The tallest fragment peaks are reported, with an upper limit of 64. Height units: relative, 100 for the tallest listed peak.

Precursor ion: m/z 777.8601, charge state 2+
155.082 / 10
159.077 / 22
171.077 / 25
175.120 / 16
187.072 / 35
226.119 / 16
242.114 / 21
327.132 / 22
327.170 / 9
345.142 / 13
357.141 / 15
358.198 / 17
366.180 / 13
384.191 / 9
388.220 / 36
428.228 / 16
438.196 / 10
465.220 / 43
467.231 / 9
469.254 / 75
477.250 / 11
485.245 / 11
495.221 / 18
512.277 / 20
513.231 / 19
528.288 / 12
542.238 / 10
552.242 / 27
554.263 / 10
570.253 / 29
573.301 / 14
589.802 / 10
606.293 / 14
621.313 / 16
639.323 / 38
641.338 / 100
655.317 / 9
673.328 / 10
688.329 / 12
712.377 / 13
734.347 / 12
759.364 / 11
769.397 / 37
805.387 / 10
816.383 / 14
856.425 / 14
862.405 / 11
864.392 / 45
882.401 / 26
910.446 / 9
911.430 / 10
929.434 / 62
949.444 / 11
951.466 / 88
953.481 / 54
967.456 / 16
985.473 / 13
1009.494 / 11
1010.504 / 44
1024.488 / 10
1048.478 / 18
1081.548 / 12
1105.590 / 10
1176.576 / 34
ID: unidentified
Observed mass: 1553.706 Da

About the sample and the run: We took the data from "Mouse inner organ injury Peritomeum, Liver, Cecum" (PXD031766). Species sampled: Mus musculus. The sample: strain: C57BL/6J; genotype: wild type; material: peritoneum; site: original labeled patch; treatment: surface matrix labeling with NHS-biotin and distant injury; time: 24 hours post injury; extract: streptavidin pulldown of biotin-labeled matrix. Digestion protease: trypsin. Acquisition details: instrument Q Exactive HF, fragmentation HCD.